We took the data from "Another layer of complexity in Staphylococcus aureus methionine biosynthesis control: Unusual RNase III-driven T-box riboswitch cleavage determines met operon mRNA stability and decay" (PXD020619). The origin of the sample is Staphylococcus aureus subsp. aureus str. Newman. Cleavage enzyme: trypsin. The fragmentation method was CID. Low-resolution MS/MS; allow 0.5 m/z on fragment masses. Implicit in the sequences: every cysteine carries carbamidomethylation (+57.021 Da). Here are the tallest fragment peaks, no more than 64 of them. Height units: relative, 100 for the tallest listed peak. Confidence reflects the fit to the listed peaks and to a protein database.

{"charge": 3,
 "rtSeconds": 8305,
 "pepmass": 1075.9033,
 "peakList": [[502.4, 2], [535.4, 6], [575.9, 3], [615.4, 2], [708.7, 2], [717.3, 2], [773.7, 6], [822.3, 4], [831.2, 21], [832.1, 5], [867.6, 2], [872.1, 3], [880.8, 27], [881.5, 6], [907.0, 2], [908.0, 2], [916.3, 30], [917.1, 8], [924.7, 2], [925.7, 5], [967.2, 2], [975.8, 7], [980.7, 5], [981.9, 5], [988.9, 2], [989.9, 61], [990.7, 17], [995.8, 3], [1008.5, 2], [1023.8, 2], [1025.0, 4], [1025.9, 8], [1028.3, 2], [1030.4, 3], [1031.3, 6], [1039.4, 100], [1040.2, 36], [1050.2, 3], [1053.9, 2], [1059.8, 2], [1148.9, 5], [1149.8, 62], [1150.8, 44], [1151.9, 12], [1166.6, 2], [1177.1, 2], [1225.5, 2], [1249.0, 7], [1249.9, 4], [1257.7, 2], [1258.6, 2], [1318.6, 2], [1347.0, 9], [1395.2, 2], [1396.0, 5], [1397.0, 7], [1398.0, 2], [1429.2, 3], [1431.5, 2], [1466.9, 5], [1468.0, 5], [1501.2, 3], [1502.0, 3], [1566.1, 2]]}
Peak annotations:
m/z 1039.4: b18(2+)
m/z 1149.8: y11
m/z 989.9: b17(2+)
m/z 1150.8: y11 M+1
m/z 916.3: b16(2+)
m/z 880.8: b15(2+)
m/z 831.2: b14(2+)
m/z 1249.0: y12
m/z 535.4: y5
m/z 1466.9: y14
m/z 1468.0: y14 M+1
m/z 1396.0: y13
m/z 1249.9: y12 M+1
m/z 995.8: y9
m/z 1318.6: b11
m/z 1566.1: y15
Putative peptide: DTLIR(+10)HDVNEDNIDVAFVPGAFEIPLVAK(+8), probability 0.90
PTMs: a heavy SILAC label on R5 and a heavy SILAC label on K29
Error: +1.4 ppm
Intensity explained: 63%
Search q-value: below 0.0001
Source protein: 6,7-dimethyl-8-ribityllumazine synthase (ribH, A6QHU9)
Protein positions: 35-63